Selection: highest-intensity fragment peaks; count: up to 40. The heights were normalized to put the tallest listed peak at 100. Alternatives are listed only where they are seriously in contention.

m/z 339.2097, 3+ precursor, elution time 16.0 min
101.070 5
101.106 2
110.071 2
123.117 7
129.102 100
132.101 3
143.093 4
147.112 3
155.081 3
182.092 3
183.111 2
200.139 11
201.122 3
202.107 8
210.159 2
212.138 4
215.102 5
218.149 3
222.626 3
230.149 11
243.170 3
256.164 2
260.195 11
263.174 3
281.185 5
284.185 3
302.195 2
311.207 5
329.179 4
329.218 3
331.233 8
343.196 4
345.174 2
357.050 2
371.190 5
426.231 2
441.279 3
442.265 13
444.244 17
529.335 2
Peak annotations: [(132.101, "y1"), (260.195, "y2"), (331.233, "y3"), (230.149, "b2"), (329.218, "b3"), (444.244, "b4"), (222.626, "b4++"), (343.196, "b6++"), (243.170, "y2-NH3"), (441.279, "y4-H2O"), (442.265, "y4-NH3"), (212.138, "b2-H2O"), (311.207, "b3-H2O"), (426.231, "b4-H2O"), (101.070, "immonium Q"), (101.106, "immonium K")]
Sequence: TKVDLQAKL
Estimated confidence: 99%
Precursor mass error: -0.1 ppm
Intensity explained: 34%
Bonds covered: 6 of 8
Source protein: Keratin, type II cytoskeletal 1 (KRT1, P04264)
Protein's organism: Homo sapiens
Measured neutral mass: 1014.607 Da
Termini: one end was not made by the enzyme
Order not fixed by the main ion series: T1-K2, L5-Q6

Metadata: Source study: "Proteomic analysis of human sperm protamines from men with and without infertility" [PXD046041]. Sample origin: Homo sapiens. Sample details: material: sperm; extract: acid-extracted protamines, gel bands of protamine 1 and 2. The sample was digested using chymotrypsin. The experiment used Orbitrap Fusion Lumos as its mass spectrometer.